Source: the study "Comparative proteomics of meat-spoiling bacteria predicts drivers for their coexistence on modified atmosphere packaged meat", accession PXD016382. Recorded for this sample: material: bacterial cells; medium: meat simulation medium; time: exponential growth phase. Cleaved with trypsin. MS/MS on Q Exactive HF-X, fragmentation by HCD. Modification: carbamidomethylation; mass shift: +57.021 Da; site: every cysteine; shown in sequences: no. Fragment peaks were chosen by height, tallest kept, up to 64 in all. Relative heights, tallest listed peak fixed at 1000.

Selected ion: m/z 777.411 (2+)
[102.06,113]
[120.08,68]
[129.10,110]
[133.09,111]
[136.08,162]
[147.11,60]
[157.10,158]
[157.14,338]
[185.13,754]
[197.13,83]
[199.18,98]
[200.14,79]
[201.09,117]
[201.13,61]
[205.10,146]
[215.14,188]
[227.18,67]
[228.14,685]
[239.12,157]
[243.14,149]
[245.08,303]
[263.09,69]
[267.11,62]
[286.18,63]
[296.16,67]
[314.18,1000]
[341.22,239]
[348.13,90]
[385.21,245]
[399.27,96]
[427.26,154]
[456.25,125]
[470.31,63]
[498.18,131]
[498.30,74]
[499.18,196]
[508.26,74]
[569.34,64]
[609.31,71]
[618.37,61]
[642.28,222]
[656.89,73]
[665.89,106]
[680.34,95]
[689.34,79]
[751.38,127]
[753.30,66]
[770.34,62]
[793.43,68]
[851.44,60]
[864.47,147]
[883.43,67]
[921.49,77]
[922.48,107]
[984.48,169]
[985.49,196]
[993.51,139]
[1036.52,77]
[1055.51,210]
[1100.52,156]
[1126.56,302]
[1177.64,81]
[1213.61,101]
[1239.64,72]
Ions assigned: 263.09 = y2; 642.28 = y5; 770.34 = y6; 883.43 = y7; 984.48 = y8; 1055.51 = y9; 1126.56 = y10; 1239.64 = y11; 185.13 = b2; 314.18 = b3; 427.26 = b4; 498.30 = b5; 569.34 = b6; 1177.64 = b11; 245.08 = y2-H2O; 296.16 = b3-H2O; 157.14 = a2; 286.18 = a3; 470.31 = a5; 197.13 = TI-H2O internal; 201.09 = AE internal; 215.14 = TI internal; 239.12 = HE-CO internal; 243.14 = EI internal; 267.11 = HE internal; 385.21 = AEIA internal; 508.26 = IQHE internal; 102.06 = immonium E
Top hit: LAEIAATIQHELED isolated at M+1
ID confidence: 0.90
Matched intensity: 54%; Cleavages seen: 10 of 13; Measured neutral mass: 1552.807 Da (M+1 peak)